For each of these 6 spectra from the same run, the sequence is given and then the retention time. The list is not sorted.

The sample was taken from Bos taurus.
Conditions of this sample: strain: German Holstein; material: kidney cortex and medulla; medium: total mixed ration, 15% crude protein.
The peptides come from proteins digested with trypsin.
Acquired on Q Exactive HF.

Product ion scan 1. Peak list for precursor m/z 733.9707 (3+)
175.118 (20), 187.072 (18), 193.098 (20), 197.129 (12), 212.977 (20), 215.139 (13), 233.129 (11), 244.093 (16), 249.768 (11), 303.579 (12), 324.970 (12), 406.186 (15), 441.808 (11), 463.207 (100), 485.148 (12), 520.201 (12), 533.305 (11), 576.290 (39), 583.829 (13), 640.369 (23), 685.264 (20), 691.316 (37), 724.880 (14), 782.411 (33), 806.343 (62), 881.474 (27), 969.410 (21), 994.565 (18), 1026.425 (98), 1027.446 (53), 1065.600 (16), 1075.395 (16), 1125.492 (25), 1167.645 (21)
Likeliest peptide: EDEEESLNEVGYDDIGGC(pam)R
Estimated confidence: almost certain, 99%
Peak labels: 175.118 = y1, 244.093 = internal NE, 406.186 = y3, 463.207 = y4, 485.148 = b4-H2O, 576.290 = y5, 691.316 = y6, 806.343 = y7, 969.410 = y8, 1026.425 = y9, 1075.395 = b9, 1125.492 = y10
Elution time: 55.8 minutes

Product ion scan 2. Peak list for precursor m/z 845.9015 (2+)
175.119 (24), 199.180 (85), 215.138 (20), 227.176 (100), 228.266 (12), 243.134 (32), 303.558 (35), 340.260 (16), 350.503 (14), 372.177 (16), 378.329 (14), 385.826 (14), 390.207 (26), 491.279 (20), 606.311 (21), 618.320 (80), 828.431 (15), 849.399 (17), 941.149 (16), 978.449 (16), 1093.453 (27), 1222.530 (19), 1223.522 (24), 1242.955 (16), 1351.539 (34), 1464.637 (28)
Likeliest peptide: LLLEEDENEDSGSIK
Estimated confidence: almost certain, 99%
Peak labels: 199.180 = a2, 215.138 = internal LE-CO, 227.176 = b2, 243.134 = internal LE, 340.260 = b3, 372.177 = internal LEE, 491.279 = y5, 606.311 = y6, 849.399 = y8, 978.449 = y9, 1093.453 = y10, 1222.530 = y11, 1351.539 = y12, 1464.637 = y13
Elution time: 49.9 minutes

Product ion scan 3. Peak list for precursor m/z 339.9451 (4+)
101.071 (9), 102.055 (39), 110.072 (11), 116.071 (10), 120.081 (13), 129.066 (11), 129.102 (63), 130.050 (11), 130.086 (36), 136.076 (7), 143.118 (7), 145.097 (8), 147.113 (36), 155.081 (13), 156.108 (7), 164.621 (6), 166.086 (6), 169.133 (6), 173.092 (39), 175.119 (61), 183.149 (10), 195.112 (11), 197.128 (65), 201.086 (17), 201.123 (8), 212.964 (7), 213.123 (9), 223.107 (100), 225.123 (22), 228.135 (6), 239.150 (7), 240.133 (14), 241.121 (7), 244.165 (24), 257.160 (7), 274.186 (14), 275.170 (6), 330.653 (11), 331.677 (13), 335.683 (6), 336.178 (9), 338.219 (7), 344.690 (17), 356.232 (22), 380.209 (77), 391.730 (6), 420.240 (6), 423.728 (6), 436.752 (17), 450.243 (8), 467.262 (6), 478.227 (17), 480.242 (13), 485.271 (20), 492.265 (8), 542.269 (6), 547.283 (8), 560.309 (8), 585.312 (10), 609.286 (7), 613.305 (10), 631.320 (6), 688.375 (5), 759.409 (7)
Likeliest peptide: KQVEIAQREGAK
Estimated confidence: almost certain, 99%
Peak labels: 101.071 = imm(Q), 102.055 = imm(E), 129.102 = y1-H2O, 130.086 = y1-NH3, 147.113 = y1, 201.123 = y2-NH3, 239.150 = b2-H2O, 240.133 = b2-NH3, 257.160 = b2, 275.170 = y3, 336.178 = y6-NH3^2, 338.219 = b3-H2O, 344.690 = y6^2, 356.232 = b3, 380.209 = y7^2, 436.752 = y8^2, 467.262 = b4-H2O, 485.271 = b4, 492.265 = y9-H2O^2, 560.309 = y5, 688.375 = y6, 759.409 = y7
Elution time: 9.5 minutes

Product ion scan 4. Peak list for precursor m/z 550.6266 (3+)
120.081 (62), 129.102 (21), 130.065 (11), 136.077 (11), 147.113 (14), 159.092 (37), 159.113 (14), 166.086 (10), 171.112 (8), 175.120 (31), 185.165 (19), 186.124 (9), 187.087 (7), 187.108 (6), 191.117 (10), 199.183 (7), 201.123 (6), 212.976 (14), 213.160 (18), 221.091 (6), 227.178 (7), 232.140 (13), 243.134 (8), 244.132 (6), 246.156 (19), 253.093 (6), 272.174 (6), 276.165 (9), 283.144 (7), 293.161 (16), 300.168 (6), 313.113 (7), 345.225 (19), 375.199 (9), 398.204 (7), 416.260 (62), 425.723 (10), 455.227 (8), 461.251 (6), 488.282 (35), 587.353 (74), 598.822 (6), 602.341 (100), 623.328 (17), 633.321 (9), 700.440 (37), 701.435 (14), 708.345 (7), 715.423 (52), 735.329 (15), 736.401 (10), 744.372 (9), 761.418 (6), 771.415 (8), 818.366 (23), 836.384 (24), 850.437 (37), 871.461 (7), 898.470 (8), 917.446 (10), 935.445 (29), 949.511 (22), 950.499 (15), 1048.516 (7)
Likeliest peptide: KDAGTFDTVLWAIGR
Estimated confidence: almost certain, 99%
Peak labels: 120.081 = imm(F), 159.092 = imm(W), 171.112 = internal IG, 175.120 = y1, 185.165 = internal VL-CO, 201.123 = internal TV, 213.160 = internal VL, 232.140 = y2, 244.132 = b2, 293.161 = y5-NH3^2, 345.225 = y3, 416.260 = y4, 455.227 = b5-H2O, 602.341 = y5, 715.423 = y6, 735.329 = b7, 818.366 = b8-H2O, 836.384 = b8, 917.446 = b9-H2O, 935.445 = b9, 1048.516 = b10
Probable second peptide in the scan: LLHDSGLNVIVLEAR (3+, m/z 550.32): 246.156 = y2, 375.199 = y3, 488.282 = y4, 587.353 = y5, 700.440 = y6, 736.401 = b7, 850.437 = b8, 949.511 = b9
Elution time: 74.7 minutes

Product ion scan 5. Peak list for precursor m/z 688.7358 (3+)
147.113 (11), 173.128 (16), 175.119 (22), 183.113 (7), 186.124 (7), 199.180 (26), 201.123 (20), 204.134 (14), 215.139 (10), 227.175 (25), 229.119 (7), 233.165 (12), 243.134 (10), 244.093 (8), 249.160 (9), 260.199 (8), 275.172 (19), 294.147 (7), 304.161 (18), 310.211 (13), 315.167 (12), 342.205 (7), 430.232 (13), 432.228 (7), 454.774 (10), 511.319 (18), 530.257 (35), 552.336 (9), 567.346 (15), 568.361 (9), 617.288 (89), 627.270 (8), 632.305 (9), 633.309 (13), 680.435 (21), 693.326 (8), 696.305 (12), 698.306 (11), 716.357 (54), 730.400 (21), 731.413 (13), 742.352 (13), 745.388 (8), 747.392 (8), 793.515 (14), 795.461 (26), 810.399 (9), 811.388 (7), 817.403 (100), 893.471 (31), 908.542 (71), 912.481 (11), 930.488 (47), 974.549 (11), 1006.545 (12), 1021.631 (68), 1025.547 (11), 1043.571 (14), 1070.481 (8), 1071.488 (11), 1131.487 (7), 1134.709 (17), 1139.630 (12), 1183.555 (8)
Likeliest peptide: DLLKPDLILLLTVSPEER
Estimated confidence: almost certain, 98%
Peak labels: 175.119 = y1, 199.180 = internal LL-CO, 201.123 = a2, 215.139 = internal LT, 227.175 = internal LL, 229.119 = b2, 275.172 = b5-H2O^2, 304.161 = y2, 342.205 = b3, 454.774 = b8^2, 511.319 = b9^2, 530.257 = y4, 552.336 = internal PDLIL, 567.346 = b5, 617.288 = y5, 716.357 = y6, 795.461 = b7, 817.403 = y7, 908.542 = b8, 912.481 = y8-H2O, 930.488 = y8, 1021.631 = b9, 1043.571 = y9, 1134.709 = b10, 1139.630 = y10-NH3
Elution time: 83.6 minutes

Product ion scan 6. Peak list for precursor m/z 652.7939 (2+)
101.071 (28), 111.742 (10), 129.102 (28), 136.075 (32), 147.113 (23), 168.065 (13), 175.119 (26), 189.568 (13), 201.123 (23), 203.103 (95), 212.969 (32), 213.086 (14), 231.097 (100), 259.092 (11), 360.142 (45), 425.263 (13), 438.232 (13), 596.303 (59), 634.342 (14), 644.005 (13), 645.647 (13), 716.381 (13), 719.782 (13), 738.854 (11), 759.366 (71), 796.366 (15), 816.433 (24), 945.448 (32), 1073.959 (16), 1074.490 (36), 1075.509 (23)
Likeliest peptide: TEEWYGTQYK
Estimated confidence: almost certain, 99%
Peak labels: 101.071 = imm(Q), 129.102 = y1-H2O, 136.075 = imm(Y), 147.113 = y1, 203.103 = a2, 213.086 = b2-H2O, 231.097 = b2, 259.092 = internal EE, 360.142 = b3, 438.232 = y3, 596.303 = y5, 759.366 = y6, 945.448 = y7, 1074.490 = y8
Elution time: 37.2 minutes